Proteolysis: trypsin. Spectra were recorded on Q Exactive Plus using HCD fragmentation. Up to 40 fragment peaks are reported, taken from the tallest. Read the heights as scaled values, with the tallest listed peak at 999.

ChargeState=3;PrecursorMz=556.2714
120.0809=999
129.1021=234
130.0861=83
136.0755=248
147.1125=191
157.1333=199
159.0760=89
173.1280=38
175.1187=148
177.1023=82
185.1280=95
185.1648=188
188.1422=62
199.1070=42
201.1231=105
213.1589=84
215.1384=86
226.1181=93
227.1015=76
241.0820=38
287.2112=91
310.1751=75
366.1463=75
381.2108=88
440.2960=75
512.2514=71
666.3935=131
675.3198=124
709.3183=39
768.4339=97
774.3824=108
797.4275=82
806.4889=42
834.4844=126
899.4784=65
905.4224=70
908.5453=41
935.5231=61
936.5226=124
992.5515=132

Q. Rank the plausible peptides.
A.
1. EKGVNSFMVYMAYK, 99%

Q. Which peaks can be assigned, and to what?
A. imm F = 120.08 | y1-H2O = 129.10 | y1-NH3 = 130.09 | imm Y = 136.08 | y1 = 147.11 | b4-NH3(2+) = 199.11 | y2 = 310.18 | int SFM = 366.15 | y3 = 381.21 | y4 = 512.25 | y5 = 675.32 | y6 = 774.38 | y7 = 905.42

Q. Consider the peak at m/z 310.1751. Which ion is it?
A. The ion observed at m/z 310.1751 is y2. It represents the last 2 residues (YK), charge 1+.

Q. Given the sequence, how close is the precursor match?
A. +1.7 ppm, based on a calculated m/z of 556.2704.

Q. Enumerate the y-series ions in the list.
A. y1, y2, y3, y4, y5, y6 and y7.